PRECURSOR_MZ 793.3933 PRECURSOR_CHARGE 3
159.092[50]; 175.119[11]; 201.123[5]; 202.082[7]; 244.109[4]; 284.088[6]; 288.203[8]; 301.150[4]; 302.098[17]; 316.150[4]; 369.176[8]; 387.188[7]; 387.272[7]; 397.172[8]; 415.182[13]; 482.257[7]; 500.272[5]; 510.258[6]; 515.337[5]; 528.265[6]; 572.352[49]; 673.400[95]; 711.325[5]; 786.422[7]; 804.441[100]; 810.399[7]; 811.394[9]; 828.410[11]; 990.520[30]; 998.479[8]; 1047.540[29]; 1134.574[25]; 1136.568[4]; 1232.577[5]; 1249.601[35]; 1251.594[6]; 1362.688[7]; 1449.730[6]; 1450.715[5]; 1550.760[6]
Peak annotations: 175.119 [y1 +R], 288.203 [y2 +L], 387.272 [y3 +V], 572.352 [y5 +GQ], 673.400 [y6 +T], 804.441 [y7 +M], 990.520 [y8 +W], 1047.540 [y9 +G], 1134.574 [y10 +S], 1249.601 [y11 +D], 1362.688 [y12 +I], 1550.760 [y14 +TS], 302.098 [b3 +EGD], 415.182 [b4 +L], 528.265 [b5 +I], 828.410 [b8 +SNV], 1232.577 [y11-NH3], 284.088 [b3-H2O], 397.172 [b4-H2O], 510.258 [b5-H2O], 711.325 [b7-H2O], 810.399 [b8-H2O], 998.479 [b10-H2O], 387.188 [a4], 500.272 [a5], 201.123 [int IS], 202.082 [int SN], 244.109 [int GW], 301.150 [int SNV], 316.150 [int SID], 159.092 [W immonium]
Peptide call: EGDLISNVTSIDSGWMTGQVLR (confidence 99%)
Molecular formula: C101H164N28O36S
Theoretical neutral mass: 2377.1584 Da
Mass error: -0.1 ppm
Intensity explained: 91%
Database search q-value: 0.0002
Observed mass: 2377.158 Da
Order not fixed by the main ion series: E1-D3, S6-V8, T9-S10, G18-Q19

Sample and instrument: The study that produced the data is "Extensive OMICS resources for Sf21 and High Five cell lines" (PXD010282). The study's record names Spodoptera frugiperda and Trichoplusia ni. Sample details: strain: High Five; material: cells; extract: tryptic peptides, high pH reversed-phase prefractionated; method: MaxQuant Andromeda peak list, HCD FTMS. The peptides result from digestion with trypsin. These are deconvoluted peaks, so an ion of higher charge, the precursor included, can appear at its 1+ m/z.